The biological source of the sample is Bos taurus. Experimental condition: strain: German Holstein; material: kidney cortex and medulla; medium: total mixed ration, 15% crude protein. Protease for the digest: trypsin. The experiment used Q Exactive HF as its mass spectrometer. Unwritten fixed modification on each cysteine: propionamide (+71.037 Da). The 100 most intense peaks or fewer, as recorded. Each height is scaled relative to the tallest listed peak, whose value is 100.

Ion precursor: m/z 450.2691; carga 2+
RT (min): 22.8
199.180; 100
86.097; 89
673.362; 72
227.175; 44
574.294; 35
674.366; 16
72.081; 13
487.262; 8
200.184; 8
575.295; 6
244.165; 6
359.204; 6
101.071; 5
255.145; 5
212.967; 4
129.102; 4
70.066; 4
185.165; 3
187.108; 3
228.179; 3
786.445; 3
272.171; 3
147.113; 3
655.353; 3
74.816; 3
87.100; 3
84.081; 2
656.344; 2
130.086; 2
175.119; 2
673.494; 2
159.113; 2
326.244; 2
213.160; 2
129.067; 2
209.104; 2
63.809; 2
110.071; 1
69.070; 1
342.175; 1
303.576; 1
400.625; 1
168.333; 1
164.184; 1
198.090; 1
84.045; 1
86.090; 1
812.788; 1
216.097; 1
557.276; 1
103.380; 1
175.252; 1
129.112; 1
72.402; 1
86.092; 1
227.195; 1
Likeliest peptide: LIVSQSPR (0.99)
Modified residues: none | Chemical formula: C39H70N12O12 | Monoisotopic mass: 898.5236 Da | Error: +0.0 ppm | Protein: medium-chain acyl-CoA ligase (ACSM3, F1MES1) | Taxon: Bos taurus | Residues the ladder does not order: none
Assignments: a2 at 199.18, imm(L/I) at 86.10, y6 at 673.36, b2 at 227.18, y5 at 574.29, y6 M+1 at 674.37, imm(V) at 72.08, y4 at 487.26, a2 M+1 at 200.18, y5 M+1 at 575.30, y3 at 359.20, imm(Q) at 101.07, y2-17 at 255.15, imm(P) at 70.07, int(IV-28) at 185.17, int(VS) at 187.11, b2 M+1 at 228.18, y7 at 786.45, y2 at 272.17, y6-18 at 655.35, imm(L/I) M+1 at 87.10, y1 at 175.12, int(VS-28) at 159.11, b3 at 326.24, int(IV) at 213.16, y3-17 at 342.18, imm(Q-17) at 84.05, int(SQ) at 216.10, imm(R) at 129.11